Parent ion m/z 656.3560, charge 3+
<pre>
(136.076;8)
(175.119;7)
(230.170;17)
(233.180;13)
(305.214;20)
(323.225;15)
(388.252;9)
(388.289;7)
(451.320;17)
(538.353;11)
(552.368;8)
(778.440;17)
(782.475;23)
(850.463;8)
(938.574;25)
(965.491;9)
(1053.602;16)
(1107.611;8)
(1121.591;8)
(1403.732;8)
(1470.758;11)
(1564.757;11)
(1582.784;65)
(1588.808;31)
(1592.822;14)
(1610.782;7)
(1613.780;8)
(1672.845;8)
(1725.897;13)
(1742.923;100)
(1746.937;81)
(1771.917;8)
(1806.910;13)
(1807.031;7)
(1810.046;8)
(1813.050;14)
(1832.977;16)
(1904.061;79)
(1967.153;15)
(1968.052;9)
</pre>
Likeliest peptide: (+304.21)-M(+15.99)LGYEDRPFSK(+304.21)
Assignment confidence: 90%
Modified residues: a TMTpro tag on the N-terminus, oxidation on M1 and a TMTpro tag on K11; Intensity explained: 19%; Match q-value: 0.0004; Source protein: ADP-ribosylhydrolase ARH3 (ADPRHL2, A0A9F2RF14); Residues: 154-164; Protein's organism: Python bivittatus; Observed mass: 1966.046 Da; Order not fixed by the main ion series: M1-E5, P8-F9
Identified fragments: y1 at 451.320 | y2 at 538.353 | y4 at 782.475 | y5 at 938.574 | y6 at 1053.602 | b5-64 at 850.463 | b6-64 at 965.491 | b7-64 at 1121.591 | immonium Y at 136.076 | whole tag at 305.214

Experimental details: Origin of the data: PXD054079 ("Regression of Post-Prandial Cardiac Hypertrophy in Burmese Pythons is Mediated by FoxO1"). This sample is of Python bivittatus origin. Digestion of the proteins employed trypsin. The experiment used Q Exactive HF-X as its mass spectrometer. The software merged each recognised isotope cluster into one peak at charge 1.